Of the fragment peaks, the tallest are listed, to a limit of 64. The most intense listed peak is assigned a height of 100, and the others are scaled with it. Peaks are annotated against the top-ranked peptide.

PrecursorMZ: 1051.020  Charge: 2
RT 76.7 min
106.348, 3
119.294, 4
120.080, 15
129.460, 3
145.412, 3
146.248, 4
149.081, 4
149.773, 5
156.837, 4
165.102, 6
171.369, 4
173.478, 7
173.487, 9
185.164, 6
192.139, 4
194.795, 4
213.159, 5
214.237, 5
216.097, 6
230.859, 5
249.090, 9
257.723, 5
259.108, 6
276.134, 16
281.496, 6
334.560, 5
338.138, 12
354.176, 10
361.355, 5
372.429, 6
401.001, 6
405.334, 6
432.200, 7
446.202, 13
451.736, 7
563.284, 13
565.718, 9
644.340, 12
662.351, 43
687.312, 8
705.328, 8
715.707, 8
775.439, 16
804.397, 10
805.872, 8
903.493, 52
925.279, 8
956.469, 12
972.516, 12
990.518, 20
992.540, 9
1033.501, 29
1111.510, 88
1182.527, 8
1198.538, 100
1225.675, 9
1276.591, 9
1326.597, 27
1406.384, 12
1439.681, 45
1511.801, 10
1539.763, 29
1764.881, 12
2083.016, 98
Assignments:
imm F	120.080
int VL-CO	185.164
int VL	213.159
int QS	216.097
int M[Oxidation]T	249.090
b(2)-NH3	259.108
b(2)	276.134
y(3)	338.138
int PQQ	354.176
b(4)-H2O	446.202
b(5)	563.284
b(6)-H2O	644.340
b(6)	662.351
b(7)	775.439
b(8)	903.493
b(9)-H2O	972.516
b(9)	990.518
y(10)	1111.510
y(11)	1198.538
y(12)	1326.597
y(13)	1439.681
Top hit: FQSTVVLQSPQQSGYIM[Oxidation]TA [90%]
PTMs: oxidation on M17 | Chemical formula: C92H145N23O31S | Calculated monoisotopic mass: 2100.0198 Da | Matched intensity: 55% | Backbone bonds with an ion: 7 of 18 | Protein match: R3H domain-containing protein 1 (R3HDM1, Q15032) | Species: Homo sapiens

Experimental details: Sample organism: Homo sapiens. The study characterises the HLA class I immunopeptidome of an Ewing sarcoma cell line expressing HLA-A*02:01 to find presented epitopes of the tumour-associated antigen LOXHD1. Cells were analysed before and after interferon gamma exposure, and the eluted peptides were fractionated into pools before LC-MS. Sample details: run type: fraction series; strain: SK-N-MC expressing HLA-A*02:01; material: cells; health: Ewing sarcoma; treatment: untreated; extract: HLA class I peptides (bb7.2 immunoprecipitation); fraction: 3. Digestion enzyme: none used. Data were collected on Orbitrap Fusion.